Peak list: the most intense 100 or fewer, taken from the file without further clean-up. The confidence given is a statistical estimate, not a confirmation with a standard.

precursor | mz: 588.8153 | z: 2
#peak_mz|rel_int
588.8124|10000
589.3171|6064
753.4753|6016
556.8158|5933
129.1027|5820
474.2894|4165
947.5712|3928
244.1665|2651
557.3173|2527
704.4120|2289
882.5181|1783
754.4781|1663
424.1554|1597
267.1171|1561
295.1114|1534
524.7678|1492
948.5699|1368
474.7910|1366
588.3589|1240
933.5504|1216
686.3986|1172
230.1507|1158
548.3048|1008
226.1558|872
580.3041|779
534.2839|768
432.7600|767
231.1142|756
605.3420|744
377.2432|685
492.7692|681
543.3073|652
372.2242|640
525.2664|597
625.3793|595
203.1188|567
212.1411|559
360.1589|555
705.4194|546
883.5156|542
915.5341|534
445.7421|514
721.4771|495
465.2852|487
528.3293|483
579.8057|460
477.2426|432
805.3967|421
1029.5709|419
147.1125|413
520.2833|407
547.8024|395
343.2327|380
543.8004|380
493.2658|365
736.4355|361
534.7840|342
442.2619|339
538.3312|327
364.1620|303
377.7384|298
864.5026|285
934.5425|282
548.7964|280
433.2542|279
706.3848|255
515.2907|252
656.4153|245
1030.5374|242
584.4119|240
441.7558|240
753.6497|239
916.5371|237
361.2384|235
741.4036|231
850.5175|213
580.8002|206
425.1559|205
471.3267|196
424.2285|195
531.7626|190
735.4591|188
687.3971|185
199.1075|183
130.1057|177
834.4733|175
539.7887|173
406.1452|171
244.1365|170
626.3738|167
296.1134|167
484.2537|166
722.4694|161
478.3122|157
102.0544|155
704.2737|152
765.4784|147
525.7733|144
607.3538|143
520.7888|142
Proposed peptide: M(+15.99)FEPKRPQK
Certainty: 99%
Mods: oxidation on M1
Share of listed intensity explained: 57%
Cleavages seen: 7 of 8
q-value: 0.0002
Residues whose order the peaks leave open: P7-Q8
Peak labels:
147.11 → y1 +K
372.22 → y3 +PQ
528.33 → y4 +R
656.42 → y5 +K
753.48 → y6 +P
377.24 → y6^2+
882.52 → y7 +E
441.76 → y7^2+
1029.57 → y8 +F
515.29 → y8^2+
295.11 → b2 +M(+15.99)F
424.16 → b3 +E
805.40 → b6 +PKR
129.10 → y1-H2O
736.44 → y6-NH3
864.50 → y7-H2O
432.76 → y7-H2O^2+
433.25 → y7-NH3^2+
231.11 → b2-CH4SO
406.15 → b3-H2O
741.40 → b6-CH4SO
267.12 → a2
556.82 → p-CH4SO^2+
579.81 → p-H2O^2+
580.30 → p-NH3^2+
588.81 → p^2+
102.05 → immonium E
130.11 → y1-H2O 13C
296.11 → b2 13C
425.16 → b3 13C
557.32 → p-CH4SO^2+ 13C
580.80 → p-NH3^2+ 13C
589.32 → p^2+ 13C
754.48 → y6 13C
883.52 → y7 13C

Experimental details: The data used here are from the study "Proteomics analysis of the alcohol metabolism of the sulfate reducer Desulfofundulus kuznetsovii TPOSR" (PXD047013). Species: Desulfofundulus sp. TPOSR. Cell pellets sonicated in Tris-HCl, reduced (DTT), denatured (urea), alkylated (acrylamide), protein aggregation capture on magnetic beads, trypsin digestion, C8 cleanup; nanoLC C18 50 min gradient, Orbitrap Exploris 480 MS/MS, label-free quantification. Recorded for this sample: strain: TPOSR (DSM 110707); genome: GCF_011393055.1; material: cells; treatment: lactate (20 mM) as electron donor; time: mid-exponential phase. Digestion enzyme: trypsin. Spectra were recorded on Orbitrap Exploris 480 using HCD fragmentation.